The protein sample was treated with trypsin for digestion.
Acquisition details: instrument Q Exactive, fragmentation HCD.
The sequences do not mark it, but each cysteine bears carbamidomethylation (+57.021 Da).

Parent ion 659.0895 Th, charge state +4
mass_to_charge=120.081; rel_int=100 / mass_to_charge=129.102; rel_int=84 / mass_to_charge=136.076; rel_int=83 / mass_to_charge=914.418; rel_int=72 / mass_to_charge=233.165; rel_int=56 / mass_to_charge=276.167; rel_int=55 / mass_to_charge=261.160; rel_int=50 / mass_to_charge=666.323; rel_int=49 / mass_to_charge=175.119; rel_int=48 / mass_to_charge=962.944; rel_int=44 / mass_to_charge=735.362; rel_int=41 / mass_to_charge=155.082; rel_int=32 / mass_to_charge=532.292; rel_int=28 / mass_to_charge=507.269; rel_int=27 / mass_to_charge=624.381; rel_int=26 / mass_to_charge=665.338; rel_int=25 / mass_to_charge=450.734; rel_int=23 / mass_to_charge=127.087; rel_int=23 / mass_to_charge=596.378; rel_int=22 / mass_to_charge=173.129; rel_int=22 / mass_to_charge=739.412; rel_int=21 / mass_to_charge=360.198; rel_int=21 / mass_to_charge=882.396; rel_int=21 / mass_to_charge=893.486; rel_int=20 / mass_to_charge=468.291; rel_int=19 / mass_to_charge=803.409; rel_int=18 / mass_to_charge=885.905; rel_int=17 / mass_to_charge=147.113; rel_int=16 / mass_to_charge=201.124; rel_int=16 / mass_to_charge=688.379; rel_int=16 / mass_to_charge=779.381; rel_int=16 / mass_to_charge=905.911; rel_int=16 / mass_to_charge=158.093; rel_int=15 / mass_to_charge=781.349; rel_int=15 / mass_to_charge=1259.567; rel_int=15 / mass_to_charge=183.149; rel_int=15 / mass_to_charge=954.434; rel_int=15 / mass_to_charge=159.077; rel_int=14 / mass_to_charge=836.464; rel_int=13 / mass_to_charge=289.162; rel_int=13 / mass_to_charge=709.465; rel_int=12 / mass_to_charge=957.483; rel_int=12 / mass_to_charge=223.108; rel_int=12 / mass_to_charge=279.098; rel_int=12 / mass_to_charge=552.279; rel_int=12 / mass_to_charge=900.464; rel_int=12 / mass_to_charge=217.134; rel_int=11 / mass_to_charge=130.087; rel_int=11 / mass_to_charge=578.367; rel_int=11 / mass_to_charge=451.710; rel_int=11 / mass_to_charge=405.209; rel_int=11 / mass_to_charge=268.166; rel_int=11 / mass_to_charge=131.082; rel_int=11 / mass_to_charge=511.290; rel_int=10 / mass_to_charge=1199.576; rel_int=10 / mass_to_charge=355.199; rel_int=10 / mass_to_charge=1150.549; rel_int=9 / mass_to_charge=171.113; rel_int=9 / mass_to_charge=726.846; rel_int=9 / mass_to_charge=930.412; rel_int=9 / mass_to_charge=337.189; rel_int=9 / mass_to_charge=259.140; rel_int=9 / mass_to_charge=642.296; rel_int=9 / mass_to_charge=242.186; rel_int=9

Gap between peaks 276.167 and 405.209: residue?
Here the gap is 129.042, a match for glutamate (E) with its residue mass of 129.043.

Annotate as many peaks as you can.
* 120.081 = imm. F
* 127.087 = internal GP-28
* 155.082 = internal GP
* 158.093 = y1-17
* 173.129 = internal LS-28
* 175.119 = y1
* 201.124 = internal LS
* 233.165 = internal FI-28
* 242.186 = b2
* 259.140 = y2-17
* 261.160 = internal FI
* 268.166 = internal GPL
* 276.167 = y2
* 355.199 = internal GPLS
* 405.209 = y3
* 552.279 = y4
* 578.367 = b6-18
* 596.378 = b6
* 642.296 = y17^3
* 666.323 = y5
* 709.465 = b7
* 726.846 = y12-17^2
* 735.362 = y12^2
* 781.349 = y6
* 882.396 = y7
* 885.905 = y15^2
* 905.911 = y16-17^2
* 914.418 = y16^2
* 954.434 = y17-17^2
* 962.944 = y17^2
* 1199.576 = y10

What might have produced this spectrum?
IKGPLSLPGGEDNRGFITDNFETR
Confidence: 99%